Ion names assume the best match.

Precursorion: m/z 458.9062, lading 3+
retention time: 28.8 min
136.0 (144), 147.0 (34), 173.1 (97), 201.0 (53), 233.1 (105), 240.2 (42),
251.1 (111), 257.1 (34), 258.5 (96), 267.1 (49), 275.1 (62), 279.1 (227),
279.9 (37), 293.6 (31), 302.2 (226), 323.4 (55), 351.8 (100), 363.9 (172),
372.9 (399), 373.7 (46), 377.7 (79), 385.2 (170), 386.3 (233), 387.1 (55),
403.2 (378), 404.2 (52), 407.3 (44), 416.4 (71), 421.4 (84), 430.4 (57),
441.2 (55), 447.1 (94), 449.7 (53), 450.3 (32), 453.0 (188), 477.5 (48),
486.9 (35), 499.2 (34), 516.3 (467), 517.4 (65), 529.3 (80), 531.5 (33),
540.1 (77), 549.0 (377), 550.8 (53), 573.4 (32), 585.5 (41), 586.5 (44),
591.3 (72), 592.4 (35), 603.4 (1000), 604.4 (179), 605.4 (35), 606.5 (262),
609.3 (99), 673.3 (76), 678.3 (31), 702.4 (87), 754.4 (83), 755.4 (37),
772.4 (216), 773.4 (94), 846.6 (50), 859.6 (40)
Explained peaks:
603.4	y5
516.3	y4
403.2	y3
549.0	y10++
606.5	y11++
279.1	b2
302.2	y5++
772.4	b7
453.0	precursor-H2O+++
604.4	y5 isotope
385.2	y3-H2O
136.0	imm. Y
251.1	a2
351.8	y6++
773.4	b7 isotope
702.4	y6
421.4	b8-H2O++
754.4	b7-H2O
529.3	b4
673.3	b6
517.4	y4 isotope
275.1	y2
550.8	b10++
404.2	y3 isotope
846.6	y8
755.4	b7-H2O isotope
486.9	b9++
257.1	y2-H2O
Peptide candidates:
#1 YDLHGSVSLQQK [0.99]
Formula: C60H95N17O20
Error: +2.1 ppm
Backbone bonds with an ion: 8 of 11
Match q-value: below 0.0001
Measured neutral mass: 1373.697 Da

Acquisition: The sample was taken from Cutibacterium granulosum DSM 20700. The proteins had been digested by trypsin. The measurements used Orbitrap Fusion Lumos as the mass spectrometer and CID for fragmentation. Fragments were measured at unit resolution, so match them within 0.5 m/z.